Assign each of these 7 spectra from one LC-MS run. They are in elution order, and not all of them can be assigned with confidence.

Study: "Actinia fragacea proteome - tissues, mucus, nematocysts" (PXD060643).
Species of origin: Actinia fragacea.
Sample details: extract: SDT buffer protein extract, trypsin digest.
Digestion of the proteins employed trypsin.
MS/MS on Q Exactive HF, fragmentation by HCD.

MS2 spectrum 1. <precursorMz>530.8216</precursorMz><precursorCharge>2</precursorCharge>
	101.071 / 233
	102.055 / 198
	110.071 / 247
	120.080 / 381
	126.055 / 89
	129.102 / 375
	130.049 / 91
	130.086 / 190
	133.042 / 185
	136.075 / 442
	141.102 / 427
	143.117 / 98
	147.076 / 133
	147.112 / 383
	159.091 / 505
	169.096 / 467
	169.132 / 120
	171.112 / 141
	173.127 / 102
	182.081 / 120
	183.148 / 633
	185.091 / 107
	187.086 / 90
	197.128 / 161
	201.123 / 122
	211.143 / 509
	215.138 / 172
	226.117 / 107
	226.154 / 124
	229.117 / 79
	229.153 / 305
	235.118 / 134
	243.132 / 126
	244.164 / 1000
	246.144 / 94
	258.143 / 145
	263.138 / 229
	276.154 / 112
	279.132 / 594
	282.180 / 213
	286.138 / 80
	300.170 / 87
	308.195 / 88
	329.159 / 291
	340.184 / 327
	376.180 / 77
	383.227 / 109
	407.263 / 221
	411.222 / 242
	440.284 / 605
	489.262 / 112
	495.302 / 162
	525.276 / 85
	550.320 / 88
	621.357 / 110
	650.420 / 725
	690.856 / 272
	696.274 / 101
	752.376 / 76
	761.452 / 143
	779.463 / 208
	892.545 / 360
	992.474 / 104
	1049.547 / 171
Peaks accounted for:
102.055 → immonium E
129.102 → y1-H2O
130.086 → y1-NH3
141.102 → a2
147.112 → y1
169.096 → b2
226.154 → y2-H2O
244.164 → y2
282.180 → b3
308.195 → int PIP
340.184 → int PLE
383.227 → a4
407.263 → int PIPV
411.222 → b4
440.284 → y4
495.302 → y9^2
550.320 → int PLEPI
621.357 → b6
650.420 → y6
761.452 → y7-H2O
779.463 → y7
892.545 → y8
Best hit: APLEPIPVPK
Chance of being right: 99%
Lower-ranked matches: n/a
Calculated monoisotopic mass: 1059.6328 Da | Matched intensity: 46%

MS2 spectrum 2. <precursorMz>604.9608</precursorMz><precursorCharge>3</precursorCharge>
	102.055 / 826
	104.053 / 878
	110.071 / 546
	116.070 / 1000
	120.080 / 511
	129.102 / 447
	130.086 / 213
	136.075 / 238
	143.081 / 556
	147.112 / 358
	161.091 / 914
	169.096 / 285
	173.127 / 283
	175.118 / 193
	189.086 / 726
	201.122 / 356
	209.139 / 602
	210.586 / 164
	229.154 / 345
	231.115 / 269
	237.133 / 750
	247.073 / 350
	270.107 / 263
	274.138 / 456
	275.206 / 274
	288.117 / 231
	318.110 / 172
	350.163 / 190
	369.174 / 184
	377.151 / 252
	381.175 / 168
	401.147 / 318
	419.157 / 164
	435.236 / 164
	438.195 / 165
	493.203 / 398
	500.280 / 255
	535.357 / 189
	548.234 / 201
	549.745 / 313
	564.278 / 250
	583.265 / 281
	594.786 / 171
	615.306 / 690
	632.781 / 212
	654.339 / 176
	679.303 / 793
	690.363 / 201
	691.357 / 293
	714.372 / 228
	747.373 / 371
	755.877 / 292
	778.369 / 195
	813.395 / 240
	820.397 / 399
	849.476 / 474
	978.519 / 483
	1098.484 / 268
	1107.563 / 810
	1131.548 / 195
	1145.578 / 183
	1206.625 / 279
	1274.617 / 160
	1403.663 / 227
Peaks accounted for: no ion series assigned
Best hit: not identified

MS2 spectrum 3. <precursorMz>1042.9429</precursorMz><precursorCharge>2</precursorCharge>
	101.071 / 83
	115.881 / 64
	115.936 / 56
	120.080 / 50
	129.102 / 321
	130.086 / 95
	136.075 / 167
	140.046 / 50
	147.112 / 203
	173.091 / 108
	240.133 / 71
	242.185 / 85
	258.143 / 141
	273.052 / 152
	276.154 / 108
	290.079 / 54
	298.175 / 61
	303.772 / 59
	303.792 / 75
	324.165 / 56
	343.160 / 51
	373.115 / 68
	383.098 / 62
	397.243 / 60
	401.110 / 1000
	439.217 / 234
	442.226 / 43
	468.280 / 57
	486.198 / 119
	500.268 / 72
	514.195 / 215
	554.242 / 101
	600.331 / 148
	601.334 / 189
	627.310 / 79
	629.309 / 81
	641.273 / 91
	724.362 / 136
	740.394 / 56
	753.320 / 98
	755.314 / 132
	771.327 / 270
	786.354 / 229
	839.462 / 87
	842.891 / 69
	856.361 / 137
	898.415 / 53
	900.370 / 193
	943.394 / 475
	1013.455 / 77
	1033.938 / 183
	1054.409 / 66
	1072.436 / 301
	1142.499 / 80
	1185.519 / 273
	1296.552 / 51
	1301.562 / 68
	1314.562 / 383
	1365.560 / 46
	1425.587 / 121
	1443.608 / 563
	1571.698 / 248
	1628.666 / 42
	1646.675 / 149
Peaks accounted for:
101.071 → immonium Q
129.102 → y1-H2O
130.086 → y1-NH3
136.075 → immonium Y
147.112 → y1
242.185 → int IK
258.143 → y2-H2O
273.052 → b2
276.154 → y2
373.115 → a3
383.098 → b3-H2O
401.110 → b3
439.217 → y3
486.198 → a4
500.268 → int IKEE
514.195 → b4
554.242 → y4
641.273 → y5
753.320 → b6-H2O
755.314 → y6
771.327 → b6
786.354 → y13^2
842.891 → y14^2
856.361 → y7
898.415 → y15-NH3^2
900.370 → b7
943.394 → y8
1013.455 → b8
1033.938 → prec-H2O^2
1072.436 → y9
1142.499 → b9
1185.519 → y10
1296.552 → y11-H2O
1314.562 → y11
1425.587 → y12-H2O
1443.608 → y12
1571.698 → y13
1628.666 → b14-H2O
1646.675 → b14
Best hit: C[Pyro-carbamidomethyl]EQIKEELESTNSDYEK
Chance of being right: 75%
Lower-ranked matches: something else - 25%

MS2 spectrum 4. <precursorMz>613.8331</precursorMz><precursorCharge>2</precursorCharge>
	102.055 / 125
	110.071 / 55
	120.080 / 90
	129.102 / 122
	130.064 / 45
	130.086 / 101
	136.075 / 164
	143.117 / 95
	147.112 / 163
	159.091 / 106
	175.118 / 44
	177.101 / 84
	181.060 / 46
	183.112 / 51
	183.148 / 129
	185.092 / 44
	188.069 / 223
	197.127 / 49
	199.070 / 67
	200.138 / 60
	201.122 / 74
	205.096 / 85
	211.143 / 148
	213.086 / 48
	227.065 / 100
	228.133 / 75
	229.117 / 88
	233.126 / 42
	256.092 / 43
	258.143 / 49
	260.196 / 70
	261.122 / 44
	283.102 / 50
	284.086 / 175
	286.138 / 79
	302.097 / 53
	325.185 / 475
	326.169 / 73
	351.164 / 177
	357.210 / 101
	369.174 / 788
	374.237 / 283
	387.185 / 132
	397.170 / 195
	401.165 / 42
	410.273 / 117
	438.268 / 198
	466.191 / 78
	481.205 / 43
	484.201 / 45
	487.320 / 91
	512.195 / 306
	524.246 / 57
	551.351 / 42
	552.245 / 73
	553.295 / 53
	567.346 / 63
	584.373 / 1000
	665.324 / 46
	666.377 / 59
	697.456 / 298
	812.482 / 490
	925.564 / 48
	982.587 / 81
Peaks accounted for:
102.055 → a1
129.102 → y1-H2O
130.086 → y1-NH3
147.112 → y1
183.148 → int LP-CO
200.138 → int IN-CO
201.122 → int ID-CO
211.143 → int LP
227.065 → b2-H2O
228.133 → int IN
229.117 → int ID
260.196 → y2
284.086 → b3-H2O
286.138 → int N[Deamidated]GI
302.097 → b3
325.185 → int PIN
326.169 → int DLP
357.210 → y3-NH3
374.237 → y3
397.170 → b4-H2O
401.165 → int N[Deamidated]GID
438.268 → int LPIN
487.320 → y4
512.195 → b5-H2O
567.346 → y5-NH3
584.373 → y5
697.456 → y6
812.482 → y7
925.564 → y8
982.587 → y9
Best hit: EN[Deamidated]GIDLPINIK
Chance of being right: 98%
Lower-ranked matches: n/a
Calculated monoisotopic mass: 1225.6554 Da | Matched intensity: 62%

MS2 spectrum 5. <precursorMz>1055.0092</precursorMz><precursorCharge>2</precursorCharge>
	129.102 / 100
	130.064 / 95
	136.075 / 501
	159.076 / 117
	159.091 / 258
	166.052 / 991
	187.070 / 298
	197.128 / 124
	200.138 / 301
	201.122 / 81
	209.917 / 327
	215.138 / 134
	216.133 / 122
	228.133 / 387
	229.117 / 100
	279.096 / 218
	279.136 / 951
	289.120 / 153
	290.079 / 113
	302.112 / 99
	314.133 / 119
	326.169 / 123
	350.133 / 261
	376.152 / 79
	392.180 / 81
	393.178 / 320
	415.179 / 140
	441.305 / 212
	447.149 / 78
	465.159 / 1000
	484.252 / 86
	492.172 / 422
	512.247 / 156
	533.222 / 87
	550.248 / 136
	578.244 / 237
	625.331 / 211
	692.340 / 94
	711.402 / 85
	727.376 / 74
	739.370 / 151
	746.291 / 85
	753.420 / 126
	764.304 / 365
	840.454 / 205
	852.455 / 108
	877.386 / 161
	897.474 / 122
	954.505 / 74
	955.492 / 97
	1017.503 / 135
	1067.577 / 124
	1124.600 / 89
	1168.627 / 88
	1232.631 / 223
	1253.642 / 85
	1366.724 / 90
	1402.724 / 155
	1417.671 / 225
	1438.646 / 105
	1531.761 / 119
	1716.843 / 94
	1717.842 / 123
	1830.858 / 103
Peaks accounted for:
136.075 → immonium Y
159.076 → a2
159.091 → immonium W
166.052 → y1
187.070 → b2
200.138 → int IN-CO
201.122 → int IS
215.138 → y2-CH4SO
216.133 → int SK
228.133 → int IN
229.117 → int DI
279.096 → int YD
279.136 → y2
302.112 → int DW
326.169 → int PLD
350.133 → b3
376.152 → y3-NH3
392.180 → int YDI
393.178 → y3
415.179 → int DIEG
447.149 → b4-H2O
465.159 → b4
512.247 → int PLDW
550.248 → a5
578.244 → b5
625.331 → int PLDWI
692.340 → y5
739.370 → int PLDWIN
746.291 → b7-H2O
764.304 → b7
877.386 → b8
1017.503 → y8
1168.627 → y10-CH4SO
1232.631 → y10
1402.724 → y12
1417.671 → b13
1531.761 → y13
1716.843 → b15
1717.842 → b15+i
Best hit: DAYDIEGISKPLDWINIM[Oxidation]
Chance of being right: 99%
Lower-ranked matches: n/a
Calculated monoisotopic mass: 2108.0136 Da | Matched intensity: 74%

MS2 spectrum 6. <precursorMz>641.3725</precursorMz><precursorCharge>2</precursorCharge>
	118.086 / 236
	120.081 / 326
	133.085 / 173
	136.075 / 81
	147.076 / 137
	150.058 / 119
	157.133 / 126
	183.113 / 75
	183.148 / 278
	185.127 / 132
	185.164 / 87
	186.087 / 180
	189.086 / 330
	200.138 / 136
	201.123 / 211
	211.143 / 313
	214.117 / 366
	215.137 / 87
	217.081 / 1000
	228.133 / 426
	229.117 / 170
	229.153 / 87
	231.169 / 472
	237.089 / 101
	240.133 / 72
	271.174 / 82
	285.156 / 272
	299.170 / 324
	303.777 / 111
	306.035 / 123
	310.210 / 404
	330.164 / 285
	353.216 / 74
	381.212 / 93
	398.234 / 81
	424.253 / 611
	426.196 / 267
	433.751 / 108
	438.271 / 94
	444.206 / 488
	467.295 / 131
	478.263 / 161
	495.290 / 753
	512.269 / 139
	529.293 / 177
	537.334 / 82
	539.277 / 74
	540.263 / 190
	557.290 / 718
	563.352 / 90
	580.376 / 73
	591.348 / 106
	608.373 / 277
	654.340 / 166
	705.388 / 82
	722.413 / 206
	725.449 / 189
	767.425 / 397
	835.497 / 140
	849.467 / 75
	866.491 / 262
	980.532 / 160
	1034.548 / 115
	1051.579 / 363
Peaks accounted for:
118.086 → y1
157.133 → int AL-CO
183.148 → int LP-CO
185.127 → int AL
186.087 → int NA
189.086 → a2
200.138 → int IN-CO
211.143 → int LP
214.117 → int VN
217.081 → b2
228.133 → int IN
231.169 → y2
285.156 → int VNA
299.170 → int NAL
310.210 → int PIV
330.164 → b3
398.234 → y4-H2O
424.253 → int PIVN
426.196 → b4-H2O
438.271 → int INLP
444.206 → b4
495.290 → int PIVNA
529.293 → a5
539.277 → b5-H2O
540.263 → b5-NH3
557.290 → b5
608.373 → int PIVNAL
654.340 → b6
725.449 → y7
767.425 → b7
849.467 → b8-NH3
866.491 → b8
980.532 → b9
1034.548 → b10-NH3
1051.579 → b10
Best hit: SEINLPIVNALV
Chance of being right: 99%
Lower-ranked matches: n/a
Calculated monoisotopic mass: 1280.7340 Da | Matched intensity: 75%

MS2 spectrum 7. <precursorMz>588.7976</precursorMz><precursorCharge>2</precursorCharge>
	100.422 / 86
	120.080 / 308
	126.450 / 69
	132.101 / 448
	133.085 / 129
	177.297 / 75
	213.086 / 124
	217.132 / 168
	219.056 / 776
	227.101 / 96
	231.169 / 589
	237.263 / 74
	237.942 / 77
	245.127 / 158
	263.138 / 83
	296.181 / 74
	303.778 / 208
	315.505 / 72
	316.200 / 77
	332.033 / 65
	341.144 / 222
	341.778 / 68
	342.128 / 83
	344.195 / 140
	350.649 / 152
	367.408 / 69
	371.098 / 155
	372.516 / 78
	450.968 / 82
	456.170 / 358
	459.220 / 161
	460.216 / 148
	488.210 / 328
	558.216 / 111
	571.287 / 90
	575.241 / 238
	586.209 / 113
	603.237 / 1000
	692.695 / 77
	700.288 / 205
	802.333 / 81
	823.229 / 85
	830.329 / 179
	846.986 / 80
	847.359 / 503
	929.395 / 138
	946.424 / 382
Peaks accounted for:
120.080 → immonium F
132.101 → y1
213.086 → b2
217.132 → int FP-CO
227.101 → int PE
231.169 → y2
245.127 → int FP
341.144 → int PEN
342.128 → b3
344.195 → int PFV
456.170 → b4
488.210 → int PENF
575.241 → a5
586.209 → b5-NH3
603.237 → b5
700.288 → b6
830.329 → b7-NH3
847.359 → b7
929.395 → b8-NH3
946.424 → b8
Best hit: DPENFPFVVL
Chance of being right: 99%
Lower-ranked matches: n/a
Calculated monoisotopic mass: 1175.5863 Da | Matched intensity: 64%